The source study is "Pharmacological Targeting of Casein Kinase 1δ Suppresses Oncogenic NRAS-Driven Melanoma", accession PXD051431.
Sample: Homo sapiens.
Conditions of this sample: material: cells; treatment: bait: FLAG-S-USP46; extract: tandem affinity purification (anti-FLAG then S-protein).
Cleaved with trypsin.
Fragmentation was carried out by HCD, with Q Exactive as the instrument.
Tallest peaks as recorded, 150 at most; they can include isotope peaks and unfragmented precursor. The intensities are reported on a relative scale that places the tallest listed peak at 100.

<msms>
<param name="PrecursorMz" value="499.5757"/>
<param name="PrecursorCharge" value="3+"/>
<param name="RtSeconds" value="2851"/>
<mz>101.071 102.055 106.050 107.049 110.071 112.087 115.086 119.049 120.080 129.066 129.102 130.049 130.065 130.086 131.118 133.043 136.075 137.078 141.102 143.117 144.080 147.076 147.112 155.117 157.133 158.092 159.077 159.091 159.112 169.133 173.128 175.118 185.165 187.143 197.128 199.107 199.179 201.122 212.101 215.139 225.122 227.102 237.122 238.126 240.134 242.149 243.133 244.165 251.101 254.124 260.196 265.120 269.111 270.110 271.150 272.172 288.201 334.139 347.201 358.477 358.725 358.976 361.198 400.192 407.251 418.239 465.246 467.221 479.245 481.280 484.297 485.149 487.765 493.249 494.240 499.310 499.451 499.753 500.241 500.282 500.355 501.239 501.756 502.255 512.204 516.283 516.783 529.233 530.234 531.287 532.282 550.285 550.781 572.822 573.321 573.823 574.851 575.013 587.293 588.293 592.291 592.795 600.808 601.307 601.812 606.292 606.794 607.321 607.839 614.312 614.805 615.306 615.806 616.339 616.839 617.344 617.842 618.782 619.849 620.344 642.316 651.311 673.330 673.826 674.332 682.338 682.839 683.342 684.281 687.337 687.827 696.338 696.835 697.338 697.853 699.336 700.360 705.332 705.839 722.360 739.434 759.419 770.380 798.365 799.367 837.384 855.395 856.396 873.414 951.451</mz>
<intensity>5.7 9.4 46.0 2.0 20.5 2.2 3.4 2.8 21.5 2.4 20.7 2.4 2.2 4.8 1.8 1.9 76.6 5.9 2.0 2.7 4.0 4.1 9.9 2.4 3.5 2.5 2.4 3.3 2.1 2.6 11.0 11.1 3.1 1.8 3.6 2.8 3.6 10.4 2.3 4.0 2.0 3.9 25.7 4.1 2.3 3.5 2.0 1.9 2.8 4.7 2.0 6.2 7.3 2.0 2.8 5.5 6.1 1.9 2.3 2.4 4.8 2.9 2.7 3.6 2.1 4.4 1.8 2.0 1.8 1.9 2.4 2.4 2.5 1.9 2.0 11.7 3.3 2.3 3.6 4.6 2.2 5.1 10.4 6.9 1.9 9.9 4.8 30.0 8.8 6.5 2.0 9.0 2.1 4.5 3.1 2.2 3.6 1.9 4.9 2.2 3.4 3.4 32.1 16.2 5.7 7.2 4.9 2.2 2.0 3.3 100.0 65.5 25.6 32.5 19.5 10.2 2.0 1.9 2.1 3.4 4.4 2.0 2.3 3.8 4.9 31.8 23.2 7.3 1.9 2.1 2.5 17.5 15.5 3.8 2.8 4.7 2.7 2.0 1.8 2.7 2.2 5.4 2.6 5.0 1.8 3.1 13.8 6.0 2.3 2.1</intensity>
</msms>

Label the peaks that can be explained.
immonium E 102.055 | y1 106.050 | immonium R-NH3 112.087 | immonium F 120.080 | immonium Y 136.075 | immonium Y isotope 137.078 | int(PE-CO) 199.107 | int(EL-CO) 215.139 | int(EL-H2O) 225.122 | int(PE) 227.102 | int(EL) 243.133 | y2-H2O 251.101 | b2-NH3 254.124 | b4 2+ 265.120 | y2 269.111 | b2 271.150 | int(GFR) 361.198 | b3 400.192 | b8-NH3 2+ 493.249 | a4 501.239 | b8 2+ 501.756 | b8 2+ isotope 502.255 | b4-NH3 512.204 | b4 529.233 | b4 isotope 530.234 | b9 2+ 550.285 | b10-NH3 2+ 606.292 | b10-NH3 2+ isotope 606.794 | b10 2+ 614.805 | b10 2+ isotope 615.306 | b10 2+ 2nd isotope 615.806 | b5 642.316 | y5 651.311 | b11-H2O 2+ 687.337 | b11-NH3 2+ 687.827 | b11 2+ 696.338 | b11 2+ isotope 696.835 | b11 2+ 2nd isotope 697.338 | b6 699.336 | y6 798.365 | y6 isotope 799.367 | y7-H2O 837.384 | y7 855.395 | y7 isotope 856.396 | y8-NH3 951.451

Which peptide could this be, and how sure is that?
1) NREELGFRPEYS 0.99